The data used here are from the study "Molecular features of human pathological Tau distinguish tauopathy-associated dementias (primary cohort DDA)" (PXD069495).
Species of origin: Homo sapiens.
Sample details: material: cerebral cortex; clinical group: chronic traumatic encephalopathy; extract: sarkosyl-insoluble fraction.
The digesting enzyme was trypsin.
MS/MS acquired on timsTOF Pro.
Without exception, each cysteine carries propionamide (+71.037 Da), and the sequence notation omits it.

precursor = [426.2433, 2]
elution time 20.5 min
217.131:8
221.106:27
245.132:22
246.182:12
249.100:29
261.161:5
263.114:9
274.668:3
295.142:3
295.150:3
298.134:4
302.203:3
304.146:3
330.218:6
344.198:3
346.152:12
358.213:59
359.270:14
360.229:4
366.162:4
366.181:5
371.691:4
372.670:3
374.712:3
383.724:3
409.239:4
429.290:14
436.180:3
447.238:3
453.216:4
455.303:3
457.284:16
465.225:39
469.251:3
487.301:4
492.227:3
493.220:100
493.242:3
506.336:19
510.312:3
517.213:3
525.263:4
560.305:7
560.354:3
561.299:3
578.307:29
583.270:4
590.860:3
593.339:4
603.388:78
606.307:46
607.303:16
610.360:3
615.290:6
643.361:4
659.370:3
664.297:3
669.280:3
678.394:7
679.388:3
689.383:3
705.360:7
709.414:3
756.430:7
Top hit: [Glu->pyro-Glu]-EHPFLVK (very low)
Interpreted peaks: 221.106: a2 | 245.132: PF internal | 246.182: y2 | 249.100: b2 | 261.161: FL internal | 302.203: y5(2+) | 346.152: b3 | 358.213: PFL internal | 359.270: y3 | 360.229: FLV internal | 457.284: PFLV internal | 465.225: a4 | 493.220: b4 | 506.336: y4 | 578.307: a5 | 603.388: y5 | 606.307: b5